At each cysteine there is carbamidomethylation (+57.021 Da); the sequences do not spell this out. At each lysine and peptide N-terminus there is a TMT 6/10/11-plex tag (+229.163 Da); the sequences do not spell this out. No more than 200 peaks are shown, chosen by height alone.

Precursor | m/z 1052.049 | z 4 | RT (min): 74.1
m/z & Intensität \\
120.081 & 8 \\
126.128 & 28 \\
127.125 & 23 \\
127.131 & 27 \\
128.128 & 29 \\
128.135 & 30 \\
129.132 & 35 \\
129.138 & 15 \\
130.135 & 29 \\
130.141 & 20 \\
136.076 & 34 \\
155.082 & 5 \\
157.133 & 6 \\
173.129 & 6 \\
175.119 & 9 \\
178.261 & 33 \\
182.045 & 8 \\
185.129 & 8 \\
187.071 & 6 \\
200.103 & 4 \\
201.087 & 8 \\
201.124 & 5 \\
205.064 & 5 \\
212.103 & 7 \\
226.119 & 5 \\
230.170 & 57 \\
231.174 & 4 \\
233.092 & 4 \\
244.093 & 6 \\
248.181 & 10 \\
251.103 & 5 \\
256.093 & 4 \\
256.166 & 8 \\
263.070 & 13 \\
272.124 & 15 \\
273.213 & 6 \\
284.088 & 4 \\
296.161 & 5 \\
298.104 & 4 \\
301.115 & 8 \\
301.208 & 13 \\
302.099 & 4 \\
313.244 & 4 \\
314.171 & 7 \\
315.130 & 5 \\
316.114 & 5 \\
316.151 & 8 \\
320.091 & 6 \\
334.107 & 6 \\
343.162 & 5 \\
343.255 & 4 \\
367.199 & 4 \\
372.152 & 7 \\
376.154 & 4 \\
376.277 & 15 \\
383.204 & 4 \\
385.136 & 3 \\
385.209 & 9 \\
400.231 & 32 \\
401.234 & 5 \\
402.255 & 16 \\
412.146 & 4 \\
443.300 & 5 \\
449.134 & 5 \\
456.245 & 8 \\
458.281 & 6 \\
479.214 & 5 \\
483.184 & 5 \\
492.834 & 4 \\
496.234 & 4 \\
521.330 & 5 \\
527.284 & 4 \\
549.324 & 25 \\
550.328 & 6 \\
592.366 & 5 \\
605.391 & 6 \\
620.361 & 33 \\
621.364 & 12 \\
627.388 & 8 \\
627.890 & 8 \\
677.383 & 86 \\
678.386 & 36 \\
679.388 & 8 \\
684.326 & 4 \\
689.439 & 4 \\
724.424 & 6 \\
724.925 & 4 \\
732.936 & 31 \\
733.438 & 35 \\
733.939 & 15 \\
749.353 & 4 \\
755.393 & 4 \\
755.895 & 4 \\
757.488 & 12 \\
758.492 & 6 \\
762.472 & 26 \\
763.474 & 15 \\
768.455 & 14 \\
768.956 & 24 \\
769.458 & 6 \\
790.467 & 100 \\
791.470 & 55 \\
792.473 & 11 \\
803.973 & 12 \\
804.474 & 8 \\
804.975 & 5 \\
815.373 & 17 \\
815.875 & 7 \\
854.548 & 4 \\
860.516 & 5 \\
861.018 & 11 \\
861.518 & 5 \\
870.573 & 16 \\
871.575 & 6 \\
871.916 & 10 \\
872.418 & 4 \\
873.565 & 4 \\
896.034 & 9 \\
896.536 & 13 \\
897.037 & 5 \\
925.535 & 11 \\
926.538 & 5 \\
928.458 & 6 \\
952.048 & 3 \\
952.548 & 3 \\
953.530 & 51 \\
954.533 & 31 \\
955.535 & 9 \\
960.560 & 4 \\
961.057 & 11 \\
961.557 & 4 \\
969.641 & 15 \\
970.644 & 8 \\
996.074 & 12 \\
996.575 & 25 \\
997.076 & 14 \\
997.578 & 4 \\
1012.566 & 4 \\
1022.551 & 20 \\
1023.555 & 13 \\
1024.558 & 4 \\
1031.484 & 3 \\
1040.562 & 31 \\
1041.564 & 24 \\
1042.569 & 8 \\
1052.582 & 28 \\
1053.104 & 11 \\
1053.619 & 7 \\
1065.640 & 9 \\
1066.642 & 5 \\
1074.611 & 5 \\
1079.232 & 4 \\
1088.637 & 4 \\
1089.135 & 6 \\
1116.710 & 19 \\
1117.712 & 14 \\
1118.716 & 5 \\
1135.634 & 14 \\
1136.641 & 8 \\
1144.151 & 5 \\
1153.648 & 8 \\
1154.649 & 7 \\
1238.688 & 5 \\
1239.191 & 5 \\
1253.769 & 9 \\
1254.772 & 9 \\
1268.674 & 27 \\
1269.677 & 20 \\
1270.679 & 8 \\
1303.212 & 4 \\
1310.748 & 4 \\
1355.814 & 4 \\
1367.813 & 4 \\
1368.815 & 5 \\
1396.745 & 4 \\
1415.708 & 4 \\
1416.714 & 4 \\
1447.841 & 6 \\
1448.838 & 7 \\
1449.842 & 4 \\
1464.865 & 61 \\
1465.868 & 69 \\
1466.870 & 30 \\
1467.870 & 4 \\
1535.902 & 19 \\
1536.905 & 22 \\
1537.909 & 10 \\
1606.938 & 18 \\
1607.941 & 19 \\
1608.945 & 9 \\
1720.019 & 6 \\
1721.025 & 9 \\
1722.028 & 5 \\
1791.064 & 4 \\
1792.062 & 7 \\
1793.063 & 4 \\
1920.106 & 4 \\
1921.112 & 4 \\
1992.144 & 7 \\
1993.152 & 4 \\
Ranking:
1) ATFAGLYSLDM[Oxidation]GEEGDQAIAEALAAPNHFVLKPQR [almost certain, 99%]
Mods: oxidation on M11
Formula: C182[13C]8H296N46[15N]2O57S
Monoisotopic mass: 4204.1669 Da
Intensity explained: 85%
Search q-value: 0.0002
Protein: Glutathione synthetase (Gss, G3HAP7)
Residues: 333-367
Residues whose order the peaks leave open: G12-I19, P33-Q34
Interpreted peaks:
175.119	y1
400.231	y3
757.488	y4
870.573	y5
969.641	y6
1116.710	y7
1253.769	y8
627.388	y8++
1367.813	y9
1464.865	y10
732.936	y10++
1535.902	y11
768.455	y11++
1606.938	y12
803.973	y12++
1720.019	y13
860.516	y13++
1791.064	y14
896.034	y14++
1920.106	y15
960.560	y15++
996.074	y16++
301.208	b1
402.255	b2
549.324	b3
620.361	b4
677.383	b5
790.467	b6
953.530	b7
1040.562	b8
1153.648	b9
1268.674	b10
1415.708	b11
383.204	y3-NH3
1447.841	y10-NH3
724.424	y10-NH3++
952.048	y15-NH3++
1022.551	b8-H2O
1135.634	b9-H2O
273.213	a1
521.330	a3
592.366	a4
762.472	a6
925.535	a7
1012.566	a8
157.133	internal-AI-CO
173.129	internal-SL-CO
185.129	internal-AI
187.071	internal-GE
200.103	internal-QA
201.087	internal-AE
201.124	internal-SL
205.064	internal-M[Oxidation]G
212.103	internal-PN
226.119	internal-PQ
233.092	internal-YS-H2O
244.093	internal-DQ
251.103	internal-YS
256.166	internal-AIA
263.070	internal-DM[Oxidation]
272.124	internal-AEA
284.088	internal-EGD-H2O
296.161	internal-IAE-H2O
298.104	internal-GEE-H2O
301.115	internal-GDQ
302.099	internal-EGD
314.171	internal-IAE
315.130	internal-DQA
316.114	internal-GEE
316.151	internal-SLD
320.091	internal-DM[Oxidation]G
334.107	internal-M[Oxidation]GE
372.152	internal-GDQA
376.154	internal-LDM[Oxidation]
385.209	internal-AIAE
449.134	internal-DM[Oxidation]GE
479.214	internal-YSLD
496.234	internal-PNHF
120.081	Imm-F
136.076	Imm-Y
230.170	whole tag
126.128	reporter
127.125	reporter
127.131	reporter
128.128	reporter
128.135	reporter
129.132	reporter
129.138	reporter
130.135	reporter
130.141	reporter
231.174	whole tag isotope
401.234	y3 isotope
550.328	b3 isotope
621.364	b4 isotope
627.890	y8++ isotope
678.386	b5 isotope
679.388	b5 2nd isotope
724.925	y10-NH3++ isotope
733.438	y10++ isotope
733.939	y10++ 2nd isotope
758.492	y4 isotope
763.474	a6 isotope
768.956	y11++ isotope
769.458	y11++ 2nd isotope
791.470	b6 isotope
792.473	b6 2nd isotope
804.474	y12++ isotope
804.975	y12++ 2nd isotope
871.575	y5 isotope
896.536	y14++ isotope
897.037	y14++ 2nd isotope
926.538	a7 isotope
952.548	y15-NH3++ isotope
954.533	b7 isotope
955.535	b7 2nd isotope
970.644	y6 isotope
996.575	y16++ isotope
997.076	y16++ 2nd isotope
997.578	y16++ 3rd isotope
1023.555	b8-H2O isotope
1024.558	b8-H2O 2nd isotope
1041.564	b8 isotope
1042.569	b8 2nd isotope
1117.712	y7 isotope
1118.716	y7 2nd isotope
1136.641	b9-H2O isotope
1154.649	b9 isotope
1254.772	y8 isotope
1269.677	b10 isotope
1270.679	b10 2nd isotope
1368.815	y9 isotope
1416.714	b11 isotope
1448.838	y10-NH3 isotope
1449.842	y10-NH3 2nd isotope
1465.868	y10 isotope
1466.870	y10 2nd isotope
1467.870	y10 3rd isotope
1536.905	y11 isotope
1537.909	y11 2nd isotope
1607.941	y12 isotope
1608.945	y12 2nd isotope
1721.025	y13 isotope
1722.028	y13 2nd isotope
1792.062	y14 isotope
1793.063	y14 2nd isotope
1921.112	y15 isotope

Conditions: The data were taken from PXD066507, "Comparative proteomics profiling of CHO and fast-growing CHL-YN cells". The analysed material came from Cricetulus griseus. The sample: tmt channels: CHO-K1-IgG cells, CHL-YN-IgG cells, lung tissue (triplicates); fraction: 12. Proteins were proteolysed with trypsin. Fragmentation by HCD; spectra measured on Orbitrap Fusion Lumos.